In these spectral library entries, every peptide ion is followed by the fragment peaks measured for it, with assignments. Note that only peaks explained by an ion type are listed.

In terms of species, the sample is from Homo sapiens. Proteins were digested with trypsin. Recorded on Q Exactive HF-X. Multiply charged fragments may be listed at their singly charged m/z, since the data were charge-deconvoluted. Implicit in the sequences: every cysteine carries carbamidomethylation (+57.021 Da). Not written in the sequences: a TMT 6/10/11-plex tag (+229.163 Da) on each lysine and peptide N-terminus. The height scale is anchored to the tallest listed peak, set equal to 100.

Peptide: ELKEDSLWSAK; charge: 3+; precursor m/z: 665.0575
159.0918   6 (imm. W)
230.1702   63 (intact tag)
359.2126   7 (b1)
376.2757   42 (y1)
447.3131   10 (y2)
534.3453   21 (y3)
720.4247   15 (y4)
958.5973   6 (b4)
1073.6245   64 (b5)
1160.6571   17 (b6)
1245.7472   17 (a7)
1273.7413   15 (b7)
1993.1571   100 (precursor)
Reliability: confident

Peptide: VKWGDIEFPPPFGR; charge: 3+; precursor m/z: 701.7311
120.0807   25 (imm. F)
175.1190   13 (y1)
230.1701   39 (intact tag)
329.2384   6 (b1)
476.2614   9 (y4)
556.2876   9 (y5-NH3)
573.3145   31 (y5)
653.3388   7 (y6-NH3)
670.3671   44 (y6)
686.4963   10 (b2)
817.4358   16 (y7)
844.5809   7 (a3)
1044.6248   100 (b5)
1059.5627   18 (y9)
1157.7081   16 (b6)
1231.6116   6 (y11)
1258.7570   15 (a7)
1286.7518   67 (b7)
1405.8269   11 (a8)
1433.8206   33 (b8)
Reliability: confident

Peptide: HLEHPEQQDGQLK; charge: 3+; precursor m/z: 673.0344
101.0708   6 (imm. Q)
110.0712   27 (imm. H)
199.1076   15 (int. PE-CO)
227.1025   22 (int. PE)
230.1700   30 (intact tag)
235.1190   6 (int. HP)
355.1608   19 (int. PEQ)
367.2291   25 (b1)
376.2755   38 (y1)
480.3145   20 (b2)
489.3611   27 (y2)
581.3630   8 (a3)
598.2469   5 (int. PEQQD)
609.3569   76 (b3)
617.4198   6 (y3)
718.4209   56 (a4)
746.4158   100 (b4)
789.4683   27 (y5)
843.4676   7 (b5)
900.5002   8 (y6-NH3)
917.5269   13 (y6)
944.5170   18 (a6)
972.5109   29 (b6)
1027.5724   6 (y7-H2O)
1028.5583   9 (y7-NH3)
1045.5858   7 (y7)
1100.5697   11 (b7)
1254.6528   7 (y9-NH3)
1271.6794   12 (y9)
1343.6553   7 (b9)
2017.0927   32 (precursor)
Reliability: confident